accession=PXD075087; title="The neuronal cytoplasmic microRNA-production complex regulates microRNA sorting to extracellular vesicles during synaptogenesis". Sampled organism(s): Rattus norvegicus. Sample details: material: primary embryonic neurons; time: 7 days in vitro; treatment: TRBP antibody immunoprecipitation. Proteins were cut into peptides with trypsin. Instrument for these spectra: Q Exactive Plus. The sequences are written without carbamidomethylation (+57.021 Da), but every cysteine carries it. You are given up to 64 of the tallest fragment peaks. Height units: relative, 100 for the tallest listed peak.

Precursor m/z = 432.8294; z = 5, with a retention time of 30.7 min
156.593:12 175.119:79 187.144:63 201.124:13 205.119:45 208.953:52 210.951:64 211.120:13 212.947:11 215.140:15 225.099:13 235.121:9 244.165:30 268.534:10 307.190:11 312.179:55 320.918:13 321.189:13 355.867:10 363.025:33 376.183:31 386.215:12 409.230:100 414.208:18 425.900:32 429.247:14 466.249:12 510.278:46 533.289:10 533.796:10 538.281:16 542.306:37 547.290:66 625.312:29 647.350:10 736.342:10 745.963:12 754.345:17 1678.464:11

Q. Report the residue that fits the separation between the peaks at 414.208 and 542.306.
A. The spacing of 128.098 matches lysine (K), whose residue mass is 128.095.

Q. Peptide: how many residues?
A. 19 amino acid residues.

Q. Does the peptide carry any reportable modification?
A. The answer is no.

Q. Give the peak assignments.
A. 175.12 -> y1; 312.18 -> y2; 156.59 -> y2^2+; 409.23 -> y3; 205.12 -> y3^2+; 510.28 -> y4; 625.31 -> y5; 754.35 -> y6; 414.21 -> b4; 542.31 -> b5; 321.19 -> b6^2+; 547.29 -> b10^2+; 647.35 -> b12^2+; 736.34 -> y6-18; 211.12 -> b2-17; 538.28 -> b10-18^2+; 386.22 -> a4; 187.14 -> internal TL-28; 201.12 -> internal VT; 215.14 -> internal TL; 225.10 -> internal SH

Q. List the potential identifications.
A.
- ARGEKVEVSHVTLEDTPHR: 99%

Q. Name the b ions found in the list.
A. b4, b5, b6, b10 and b12.

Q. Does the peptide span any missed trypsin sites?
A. Cleavage did not occur after R2 and K5; the total is 2.

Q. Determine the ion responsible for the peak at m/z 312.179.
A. The signal at m/z 312.179 is annotated y2: the last 2 residues (HR), charge 1+.

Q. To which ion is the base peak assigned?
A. For m/z 409.230, the assignment is y3: the last 3 residues (PHR), charge 1+.